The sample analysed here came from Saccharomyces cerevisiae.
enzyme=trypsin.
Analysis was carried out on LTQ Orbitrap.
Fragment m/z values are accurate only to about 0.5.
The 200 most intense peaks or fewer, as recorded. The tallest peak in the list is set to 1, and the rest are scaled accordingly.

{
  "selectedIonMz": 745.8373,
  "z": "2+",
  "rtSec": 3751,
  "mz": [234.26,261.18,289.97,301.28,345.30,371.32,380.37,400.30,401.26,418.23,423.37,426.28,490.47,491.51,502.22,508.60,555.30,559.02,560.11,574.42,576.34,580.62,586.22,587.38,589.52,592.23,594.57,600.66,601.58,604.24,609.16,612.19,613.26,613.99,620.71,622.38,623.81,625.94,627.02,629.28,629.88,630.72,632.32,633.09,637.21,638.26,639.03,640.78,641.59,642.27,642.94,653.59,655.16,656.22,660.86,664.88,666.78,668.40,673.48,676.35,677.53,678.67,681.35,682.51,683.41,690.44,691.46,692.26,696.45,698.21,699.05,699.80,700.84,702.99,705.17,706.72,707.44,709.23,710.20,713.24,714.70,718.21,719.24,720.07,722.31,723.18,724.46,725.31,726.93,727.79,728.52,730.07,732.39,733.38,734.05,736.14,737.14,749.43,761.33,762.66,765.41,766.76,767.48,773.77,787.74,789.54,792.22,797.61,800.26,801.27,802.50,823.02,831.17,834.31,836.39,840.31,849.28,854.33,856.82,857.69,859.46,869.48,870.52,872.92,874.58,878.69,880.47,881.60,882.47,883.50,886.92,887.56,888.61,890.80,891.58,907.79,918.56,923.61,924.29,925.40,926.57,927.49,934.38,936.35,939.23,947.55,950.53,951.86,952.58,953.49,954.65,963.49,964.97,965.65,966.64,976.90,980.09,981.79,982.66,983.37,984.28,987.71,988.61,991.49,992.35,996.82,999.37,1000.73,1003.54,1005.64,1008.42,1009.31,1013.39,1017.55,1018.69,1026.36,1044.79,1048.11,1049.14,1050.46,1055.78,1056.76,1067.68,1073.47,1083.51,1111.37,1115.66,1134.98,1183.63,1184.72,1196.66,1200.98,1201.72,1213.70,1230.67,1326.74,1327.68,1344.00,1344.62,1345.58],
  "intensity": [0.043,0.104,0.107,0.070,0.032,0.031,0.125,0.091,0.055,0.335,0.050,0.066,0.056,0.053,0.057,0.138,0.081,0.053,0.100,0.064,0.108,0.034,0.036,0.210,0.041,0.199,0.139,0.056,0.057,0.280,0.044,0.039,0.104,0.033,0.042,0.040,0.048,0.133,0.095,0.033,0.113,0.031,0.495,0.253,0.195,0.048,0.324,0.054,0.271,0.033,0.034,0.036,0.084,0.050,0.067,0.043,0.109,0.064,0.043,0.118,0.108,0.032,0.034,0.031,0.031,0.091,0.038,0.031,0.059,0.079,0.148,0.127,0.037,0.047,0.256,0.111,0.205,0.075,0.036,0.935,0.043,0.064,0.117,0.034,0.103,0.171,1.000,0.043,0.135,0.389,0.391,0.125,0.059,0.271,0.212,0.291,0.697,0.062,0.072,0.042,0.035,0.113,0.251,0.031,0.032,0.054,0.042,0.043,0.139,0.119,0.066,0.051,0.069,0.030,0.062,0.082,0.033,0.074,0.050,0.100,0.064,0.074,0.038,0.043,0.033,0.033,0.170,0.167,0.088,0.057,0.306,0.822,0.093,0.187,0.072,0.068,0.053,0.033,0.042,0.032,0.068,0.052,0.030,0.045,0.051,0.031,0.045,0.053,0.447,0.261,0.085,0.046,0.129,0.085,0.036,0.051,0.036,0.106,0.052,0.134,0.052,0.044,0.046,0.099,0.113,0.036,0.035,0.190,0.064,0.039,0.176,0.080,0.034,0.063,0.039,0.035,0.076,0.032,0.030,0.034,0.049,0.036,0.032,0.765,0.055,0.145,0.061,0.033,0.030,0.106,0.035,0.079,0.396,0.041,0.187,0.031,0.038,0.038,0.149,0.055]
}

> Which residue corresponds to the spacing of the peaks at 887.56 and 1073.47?
A gap of 185.91 fits tryptophan (W), residue mass 186.08.

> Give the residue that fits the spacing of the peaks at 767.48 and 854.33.
The match is serine (S): gap 86.85, residue mass 87.03.

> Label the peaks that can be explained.
380.37,y3 +LNK(+6)
724.46,y6 +SEQ
887.56,y7 +Y
1073.47,y8 +W
1201.72,y9 +Q
418.23,b3 +C(cam)EQ
604.24,b4 +W
767.48,b5 +Y
854.33,b6 +S
983.37,b7 +E
1111.37,b8 +Q
707.44,y6-NH3
1183.63,y9-H2O
400.30,b3-H2O
836.39,b6-H2O
576.34,a4
737.14,prec-H2O²⁺
725.31,y6 isotope
888.61,y7 isotope
984.28,b7 isotope

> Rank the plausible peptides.
C(cam)EQWYSEQLNK(+6)
Reliability: confident
Other possibilities: none in contention

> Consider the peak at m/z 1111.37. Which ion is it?
Assignment for m/z 1111.37: b8, i.e. the first 8 residues (CEQWYSEQ), charge 1+.

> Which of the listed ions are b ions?
b3, b4, b5, b6, b7 and b8.

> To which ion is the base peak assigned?
The ion at m/z 724.46 is y6, corresponding to the last 6 residues (SEQLNK), charge 1+.

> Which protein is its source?
Protein GIR2 (GIR2, Q03768), residues 156 to 166.